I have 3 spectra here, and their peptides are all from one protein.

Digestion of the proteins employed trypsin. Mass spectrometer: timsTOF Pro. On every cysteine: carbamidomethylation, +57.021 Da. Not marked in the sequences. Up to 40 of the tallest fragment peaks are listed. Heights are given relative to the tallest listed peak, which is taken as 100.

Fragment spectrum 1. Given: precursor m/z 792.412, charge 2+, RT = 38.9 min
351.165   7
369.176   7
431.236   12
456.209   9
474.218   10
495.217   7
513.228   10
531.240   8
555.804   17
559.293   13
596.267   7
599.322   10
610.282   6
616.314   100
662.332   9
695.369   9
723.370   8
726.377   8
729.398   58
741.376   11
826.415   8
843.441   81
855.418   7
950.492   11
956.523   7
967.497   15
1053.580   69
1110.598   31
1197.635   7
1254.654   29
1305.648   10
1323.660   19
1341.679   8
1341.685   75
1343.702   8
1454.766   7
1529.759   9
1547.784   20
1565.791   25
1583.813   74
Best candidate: EISGSGPINLGQQQR (confidence 99%)
Identified fragments:
- b4-18, 369.18
- y3, 431.24
- b5-18, 456.21
- b5, 474.22
- b6-18, 513.23
- b6, 531.24
- y10^2, 555.80
- y4, 559.29
- y11^2, 599.32
- b7-18, 610.28
- y5, 616.31
- b8-18, 723.37
- y6, 729.40
- b8, 741.38
- y7-17, 826.42
- y7, 843.44
- b9, 855.42
- b10-18, 950.49
- y8, 956.52
- y9, 1053.58
- y10, 1110.60
- y11, 1197.64
- y12, 1254.65
- y13, 1341.69
- y14, 1454.77
- parent, 1583.81

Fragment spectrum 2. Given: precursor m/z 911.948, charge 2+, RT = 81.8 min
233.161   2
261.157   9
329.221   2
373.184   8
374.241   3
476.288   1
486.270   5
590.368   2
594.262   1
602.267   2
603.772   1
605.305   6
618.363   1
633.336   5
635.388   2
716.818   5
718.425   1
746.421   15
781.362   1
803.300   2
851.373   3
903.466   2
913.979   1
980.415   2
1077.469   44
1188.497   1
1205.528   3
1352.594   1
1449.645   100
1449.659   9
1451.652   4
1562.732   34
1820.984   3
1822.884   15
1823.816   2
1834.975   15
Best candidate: LFLPFQPEMDGCIQK (confidence 99%)
Identified fragments:
- a2, 233.16
- b2, 261.16
- internal PFQ, 373.18
- b3, 374.24
- internal LPFQ, 486.27
- a5, 590.37
- y10-18^2, 594.26
- y5, 605.31
- b5, 618.36
- y12-17^2, 716.82
- a6, 718.43
- b6, 746.42
- y7, 851.37
- y8, 980.42
- y9, 1077.47
- y10-17, 1188.50
- y10, 1205.53
- y11, 1352.59
- y12, 1449.65
- y13, 1562.73
- parent, 1822.88

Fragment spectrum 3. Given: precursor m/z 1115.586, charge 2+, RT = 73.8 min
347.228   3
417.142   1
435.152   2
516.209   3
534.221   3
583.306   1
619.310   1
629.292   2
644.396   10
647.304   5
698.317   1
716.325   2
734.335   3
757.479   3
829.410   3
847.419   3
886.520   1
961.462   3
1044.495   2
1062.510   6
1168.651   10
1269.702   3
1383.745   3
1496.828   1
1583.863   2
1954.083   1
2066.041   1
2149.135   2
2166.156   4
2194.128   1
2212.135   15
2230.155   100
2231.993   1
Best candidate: M[Oxidation]EGTVLSLNTPGQELPTVTVK (confidence 99%)
Identified fragments:
- y3, 347.23
- b4-18, 417.14
- b4, 435.15
- b5-18, 516.21
- b5, 534.22
- b6-64, 583.31
- a6, 619.31
- b6-18, 629.29
- y6, 644.40
- b6, 647.30
- b7-18, 716.33
- b7, 734.34
- y7, 757.48
- b8-18, 829.41
- b8, 847.42
- y8, 886.52
- b9, 961.46
- b10-18, 1044.50
- b10, 1062.51
- y11, 1168.65
- y12, 1269.70
- y13, 1383.75
- y14, 1496.83
- y15, 1583.86
- y19, 1954.08
- b20-18, 2066.04
- parent, 2230.16

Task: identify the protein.
Sex hormone-binding globulin (shbg, Q2WFI5, Oncorhynchus mykiss).

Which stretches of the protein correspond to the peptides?
EISGSGPINLGQQQR (35-49), LFLPFQPEMDGCIQK (181-195), MEGTVLSLNTPGQELPTVTVK (260-280).

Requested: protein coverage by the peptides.
Sequence coverage: 51/397 residues, 13%.